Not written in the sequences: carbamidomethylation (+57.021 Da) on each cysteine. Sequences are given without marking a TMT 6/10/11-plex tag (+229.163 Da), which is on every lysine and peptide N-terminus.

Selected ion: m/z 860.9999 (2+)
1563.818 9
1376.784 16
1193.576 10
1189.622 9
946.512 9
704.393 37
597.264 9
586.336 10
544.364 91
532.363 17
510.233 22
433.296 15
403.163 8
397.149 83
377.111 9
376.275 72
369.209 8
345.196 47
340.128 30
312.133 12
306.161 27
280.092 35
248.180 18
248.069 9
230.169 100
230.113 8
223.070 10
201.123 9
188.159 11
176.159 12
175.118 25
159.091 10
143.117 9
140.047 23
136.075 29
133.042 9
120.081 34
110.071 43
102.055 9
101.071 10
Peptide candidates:
- N[Deamidated]GIAFIEVDVGK | low
Precursor neutral mass: 1719.985 Da
Marked peaks:
y1: 376.275
y2: 433.296
y3: 532.363
y11: 1376.784
b1: 345.196
b4: 586.336
b9: 1189.622
immonium E: 102.055
immonium F: 120.081
tag ion: 230.169

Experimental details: Sample from Nematostella vectensis. Sample details: material: decellularized mesoglea (extracellular matrix). Enzyme: trypsin. Data were collected on Q Exactive.